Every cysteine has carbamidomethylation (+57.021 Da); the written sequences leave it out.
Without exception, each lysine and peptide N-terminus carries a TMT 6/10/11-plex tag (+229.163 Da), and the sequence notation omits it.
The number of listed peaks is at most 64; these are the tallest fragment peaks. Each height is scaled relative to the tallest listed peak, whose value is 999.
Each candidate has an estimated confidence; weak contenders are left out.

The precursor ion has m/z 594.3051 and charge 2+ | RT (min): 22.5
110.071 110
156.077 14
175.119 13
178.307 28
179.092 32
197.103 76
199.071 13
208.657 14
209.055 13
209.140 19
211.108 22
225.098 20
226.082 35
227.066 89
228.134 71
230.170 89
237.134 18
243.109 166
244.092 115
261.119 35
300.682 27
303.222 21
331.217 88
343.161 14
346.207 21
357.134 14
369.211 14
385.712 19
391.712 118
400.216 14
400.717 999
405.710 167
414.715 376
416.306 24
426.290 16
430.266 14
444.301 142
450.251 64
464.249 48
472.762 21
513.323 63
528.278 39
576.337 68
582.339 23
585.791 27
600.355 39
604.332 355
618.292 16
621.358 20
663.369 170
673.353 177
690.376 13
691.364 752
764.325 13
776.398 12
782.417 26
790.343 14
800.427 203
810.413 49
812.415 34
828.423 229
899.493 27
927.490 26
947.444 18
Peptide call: TICSHVQN [confident, 99%]
Modified residues: only the fixed ones; Monoisotopic mass: 1186.5967 Da; Precursor error: -0.9 ppm; Matched intensity: 66%; Backbone bonds with an ion: 7 of 7; Precursor neutral mass: 1186.596 Da
Peak assignments:
y2 261.119
b1 331.217
b2 444.301
b3 604.332
b4 691.364
b5 828.423
b5++ 414.715
b6 927.490
b6++ 464.249
b7++ 528.278
y2-H2O 243.109
y2-NH3 244.092
y3-NH3 343.161
b2-H2O 426.290
b4-H2O 673.353
b5-H2O 810.413
b5-H2O++ 405.710
a1 303.222
a2 416.306
a3 576.337
a4 663.369
a5 800.427
a6 899.493
parent-NH3++ 585.791
internal SH-CO 197.103
internal HV-CO 209.140
internal SH 225.098
internal VQ 228.134
internal HV 237.134
imm H 110.071
whole tag 230.170

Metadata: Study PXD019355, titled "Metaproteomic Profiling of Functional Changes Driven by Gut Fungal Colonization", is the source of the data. The material is from Mus musculus. Recorded for this sample: material: jejunal tissue. Proteins were subjected to digestion with trypsin. Instrument: Orbitrap Fusion Lumos; fragmentation: HCD.